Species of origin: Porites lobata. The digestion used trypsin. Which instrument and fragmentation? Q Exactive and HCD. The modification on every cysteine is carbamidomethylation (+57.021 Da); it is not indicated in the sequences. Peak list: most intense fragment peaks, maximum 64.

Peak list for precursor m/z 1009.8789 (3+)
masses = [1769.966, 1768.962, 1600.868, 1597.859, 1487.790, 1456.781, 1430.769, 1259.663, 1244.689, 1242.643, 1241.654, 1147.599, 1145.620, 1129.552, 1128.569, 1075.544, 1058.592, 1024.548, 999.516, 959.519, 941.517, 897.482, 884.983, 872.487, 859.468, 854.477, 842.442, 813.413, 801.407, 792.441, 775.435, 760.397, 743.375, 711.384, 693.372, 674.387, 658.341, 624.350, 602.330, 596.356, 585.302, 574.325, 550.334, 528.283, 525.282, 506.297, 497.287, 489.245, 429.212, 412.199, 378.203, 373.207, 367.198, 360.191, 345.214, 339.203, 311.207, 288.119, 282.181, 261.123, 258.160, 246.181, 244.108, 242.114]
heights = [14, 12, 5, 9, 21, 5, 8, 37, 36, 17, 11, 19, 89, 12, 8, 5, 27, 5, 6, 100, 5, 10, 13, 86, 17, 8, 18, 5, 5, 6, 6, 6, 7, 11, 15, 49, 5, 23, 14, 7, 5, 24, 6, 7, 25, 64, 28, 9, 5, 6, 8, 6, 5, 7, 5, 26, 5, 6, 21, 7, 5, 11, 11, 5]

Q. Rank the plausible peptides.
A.
- LFNNLSAVSEAIPALGWVSVSPTPAPYVK (very high)

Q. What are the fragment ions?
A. {"y2": 246.181, "y4": 506.297, "y6": 674.387, "y7": 775.435, "y8": 872.487, "y9": 959.519, "y10": 1058.592, "y11": 1145.620, "y12": 1244.689, "y13": 1430.769, "y14": 1487.790, "y15": 1600.868, "y17": 1768.962, "y17++": 884.983, "b4": 489.245, "b5": 602.330, "b7": 760.397, "b8": 859.468, "b10": 1075.544, "b12": 1259.663, "b16": 1597.859, "y8-H2O": 854.477, "b5-NH3": 585.302, "b7-NH3": 743.375, "b8-NH3": 842.442, "b11-H2O": 1128.569, "b11-NH3": 1129.552, "b12-H2O": 1241.654, "b12-NH3": 1242.643, "int GW": 244.108, "int PY": 261.123, "int AIP": 282.181, "int SEA": 288.119, "int PALG": 339.203, "int PYV": 360.191, "int PTPA": 367.198, "int VSVS": 373.207, "int NNLS": 429.212, "int PALGW": 525.282, "int PAPYV": 528.283, "int PALGWV": 624.350, "y17 isotope": 1769.966}

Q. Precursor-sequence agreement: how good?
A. The m/z calculates to 1009.8778, so the error is +1.0 ppm.

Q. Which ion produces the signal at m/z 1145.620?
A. Identity of m/z 1145.620: y11 - the last 11 residues (SVSPTPAPYVK), charge 1+.